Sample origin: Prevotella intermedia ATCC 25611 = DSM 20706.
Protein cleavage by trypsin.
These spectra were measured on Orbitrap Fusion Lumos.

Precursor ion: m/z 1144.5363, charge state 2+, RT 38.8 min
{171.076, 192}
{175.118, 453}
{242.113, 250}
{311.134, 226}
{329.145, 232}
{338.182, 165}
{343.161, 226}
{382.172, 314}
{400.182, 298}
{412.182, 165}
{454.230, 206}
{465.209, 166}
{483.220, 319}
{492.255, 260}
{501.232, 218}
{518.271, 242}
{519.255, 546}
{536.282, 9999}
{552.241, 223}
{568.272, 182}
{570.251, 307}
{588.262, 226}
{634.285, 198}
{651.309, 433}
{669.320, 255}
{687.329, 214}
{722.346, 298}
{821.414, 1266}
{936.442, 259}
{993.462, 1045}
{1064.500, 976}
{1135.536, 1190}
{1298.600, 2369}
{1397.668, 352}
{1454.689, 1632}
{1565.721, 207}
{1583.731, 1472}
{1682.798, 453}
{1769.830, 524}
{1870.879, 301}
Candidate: GTSTATSVEGVYAAGDVADPTYR (0.99)
Modifications: none
Formula: C97H150N26O38
Precursor mass error: -1.0 ppm
Share of listed intensity explained: 90%
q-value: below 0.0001
Assigned peaks:
* 175.118 = y1
* 329.145 = b4-H2O
* 338.182 = y2
* 343.161 = internal AGDV
* 400.182 = b5-H2O
* 501.232 = b6-H2O
* 518.271 = y4-H2O
* 519.255 = y4-NH3
* 536.282 = y4
* 568.272 = y11++
* 588.262 = b7-H2O
* 634.285 = y5-NH3
* 651.309 = y5
* 687.329 = b8-H2O
* 722.346 = y6
* 821.414 = y7
* 936.442 = y8
* 993.462 = y9
* 1064.500 = y10
* 1135.536 = y11
* 1298.600 = y12
* 1397.668 = y13
* 1454.689 = y14
* 1565.721 = y15-H2O
* 1583.731 = y15
* 1682.798 = y16
* 1769.830 = y17
* 1870.879 = y18